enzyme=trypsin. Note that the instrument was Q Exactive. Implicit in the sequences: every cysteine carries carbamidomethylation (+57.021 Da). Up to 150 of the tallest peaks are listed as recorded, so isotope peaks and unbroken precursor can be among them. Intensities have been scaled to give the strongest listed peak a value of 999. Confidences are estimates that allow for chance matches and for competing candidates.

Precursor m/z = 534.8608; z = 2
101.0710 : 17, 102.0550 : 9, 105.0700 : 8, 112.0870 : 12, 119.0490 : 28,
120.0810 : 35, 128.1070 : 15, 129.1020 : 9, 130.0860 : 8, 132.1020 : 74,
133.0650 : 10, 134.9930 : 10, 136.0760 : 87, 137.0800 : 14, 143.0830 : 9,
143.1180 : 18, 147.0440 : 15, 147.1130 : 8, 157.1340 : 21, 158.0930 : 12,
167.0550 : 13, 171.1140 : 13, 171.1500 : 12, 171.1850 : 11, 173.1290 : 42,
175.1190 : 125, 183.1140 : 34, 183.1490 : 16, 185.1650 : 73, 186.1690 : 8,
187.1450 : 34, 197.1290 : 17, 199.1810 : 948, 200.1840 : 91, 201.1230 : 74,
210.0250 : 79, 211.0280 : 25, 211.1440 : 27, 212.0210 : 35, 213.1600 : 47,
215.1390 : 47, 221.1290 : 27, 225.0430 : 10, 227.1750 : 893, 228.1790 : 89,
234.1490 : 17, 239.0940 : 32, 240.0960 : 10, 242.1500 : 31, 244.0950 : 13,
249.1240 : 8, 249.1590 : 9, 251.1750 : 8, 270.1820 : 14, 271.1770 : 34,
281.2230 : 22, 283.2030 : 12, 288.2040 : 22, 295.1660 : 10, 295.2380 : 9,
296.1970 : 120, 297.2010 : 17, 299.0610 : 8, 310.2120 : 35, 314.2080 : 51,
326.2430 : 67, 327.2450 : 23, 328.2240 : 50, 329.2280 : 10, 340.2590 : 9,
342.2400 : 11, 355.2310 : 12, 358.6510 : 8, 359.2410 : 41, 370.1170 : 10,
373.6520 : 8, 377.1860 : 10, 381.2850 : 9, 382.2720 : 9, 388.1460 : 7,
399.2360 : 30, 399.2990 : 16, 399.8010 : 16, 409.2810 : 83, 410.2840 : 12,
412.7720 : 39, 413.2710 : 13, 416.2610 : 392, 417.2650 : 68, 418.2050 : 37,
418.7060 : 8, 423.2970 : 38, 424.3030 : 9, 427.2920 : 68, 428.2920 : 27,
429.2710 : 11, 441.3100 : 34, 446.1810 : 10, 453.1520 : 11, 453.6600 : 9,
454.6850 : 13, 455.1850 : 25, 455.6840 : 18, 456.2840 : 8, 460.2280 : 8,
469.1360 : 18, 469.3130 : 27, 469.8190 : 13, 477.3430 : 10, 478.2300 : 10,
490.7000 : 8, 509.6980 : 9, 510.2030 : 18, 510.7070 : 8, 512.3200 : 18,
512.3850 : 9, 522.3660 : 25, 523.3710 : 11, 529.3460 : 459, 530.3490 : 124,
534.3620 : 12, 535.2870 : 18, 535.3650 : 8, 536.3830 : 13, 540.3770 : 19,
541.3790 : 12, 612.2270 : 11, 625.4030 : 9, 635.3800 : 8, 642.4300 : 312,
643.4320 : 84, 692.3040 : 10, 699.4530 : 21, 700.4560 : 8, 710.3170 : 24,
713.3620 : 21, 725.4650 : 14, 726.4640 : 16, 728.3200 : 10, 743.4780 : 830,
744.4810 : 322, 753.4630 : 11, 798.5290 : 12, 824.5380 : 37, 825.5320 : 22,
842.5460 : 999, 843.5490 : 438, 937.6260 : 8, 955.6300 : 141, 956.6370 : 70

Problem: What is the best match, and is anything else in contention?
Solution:
- ILVTLIGALR [0.99]

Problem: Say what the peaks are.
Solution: imm. R-NH3 112.0870; internal IG-CO 143.1180; y1-NH3 158.0930; internal IG 171.1140; internal VT-CO 173.1290; y1 175.1190; internal VT-H2O 183.1140; internal LV-CO 185.1650; internal LV-CO M+1 186.1690; internal TL-CO 187.1450; internal TL-H2O 197.1290; a2 199.1810; a2 M+1 200.1840; internal VT 201.1230; internal LV 213.1600; internal TL 215.1390; b2 227.1750; b2 M+1 228.1790; internal IGA 242.1500; y2-NH3 271.1770; y2 288.2040; internal LVT-H2O 296.1970; internal LVT-H2O M+1 297.2010; internal TLI-H2O 310.2120; internal LVT 314.2080; b3 326.2430; b3 M+1 327.2450; internal TLI 328.2240; internal TLI M+1 329.2280; y3 359.2410; y4-NH3 399.2360; a4 399.2990; b4-H2O 409.2810; b4-H2O M+1 410.2840; y8-H2O 2+ 412.7720; y8-H2O 2+ M+1 413.2710; y4 416.2610; y4 M+1 417.2650; b4 427.2920; b4 M+1 428.2920; y9-H2O 2+ 469.3130; y9-H2O 2+ M+1 469.8190; y5-NH3 512.3200; b5-H2O 522.3660; b5-H2O M+1 523.3710; y5 529.3460; y5 M+1 530.3490; b5 540.3770; b5 M+1 541.3790; y6-NH3 625.4030; y6 642.4300; y6 M+1 643.4320; y7-H2O 725.4650; y7 743.4780; y7 M+1 744.4810; y8-H2O 824.5380; y8 842.5460; y8 M+1 843.5490; y9-H2O 937.6260; y9 955.6300; y9 M+1 956.6370